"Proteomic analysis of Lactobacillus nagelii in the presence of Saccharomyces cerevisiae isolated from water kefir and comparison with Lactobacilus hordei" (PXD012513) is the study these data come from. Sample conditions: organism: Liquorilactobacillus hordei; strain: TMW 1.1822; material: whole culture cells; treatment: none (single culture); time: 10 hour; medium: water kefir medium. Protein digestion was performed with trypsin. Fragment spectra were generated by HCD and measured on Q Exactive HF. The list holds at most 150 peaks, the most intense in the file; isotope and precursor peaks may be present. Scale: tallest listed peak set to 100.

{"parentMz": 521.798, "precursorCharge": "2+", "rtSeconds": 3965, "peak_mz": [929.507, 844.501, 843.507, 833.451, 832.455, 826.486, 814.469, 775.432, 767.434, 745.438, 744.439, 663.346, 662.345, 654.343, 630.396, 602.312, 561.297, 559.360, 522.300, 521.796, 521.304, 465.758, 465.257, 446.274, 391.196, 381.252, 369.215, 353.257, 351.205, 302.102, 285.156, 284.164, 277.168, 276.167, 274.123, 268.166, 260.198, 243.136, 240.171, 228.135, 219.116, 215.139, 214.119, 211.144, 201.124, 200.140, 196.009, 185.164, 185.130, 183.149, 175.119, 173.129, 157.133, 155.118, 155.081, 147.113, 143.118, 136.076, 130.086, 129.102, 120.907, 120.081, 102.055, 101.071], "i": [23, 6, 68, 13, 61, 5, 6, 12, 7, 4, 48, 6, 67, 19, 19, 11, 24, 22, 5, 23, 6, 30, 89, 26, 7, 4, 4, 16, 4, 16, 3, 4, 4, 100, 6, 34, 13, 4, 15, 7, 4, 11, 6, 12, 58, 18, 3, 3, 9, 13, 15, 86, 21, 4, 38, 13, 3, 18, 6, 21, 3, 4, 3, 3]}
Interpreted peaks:
  175.119 y_1
  276.167 y_2
  391.196 y_3
  561.297 y_5
  662.345 y_6
  775.432 y_7
  832.455 y_8
  929.507 y_9
  465.257 y_9^2+
  211.144 b_2
  268.166 b_3
  381.252 b_4
  767.434 b_8
  183.149 a_2
  240.171 a_3
  353.257 a_4
  521.796 parent^2+
  155.081 int. PG
  215.139 int. IT
  369.215 int. PGIT
  277.168 y_2 isotope
  465.758 y_9^2+ isotope
  522.300 parent^2+ isotope
  663.346 y_6 isotope
Best hit: IPGITGIDTR
Match probability: 99%
Chemical formula: C45H79N13O15
Explained intensity: 51%
Order taken from the database: G6-I7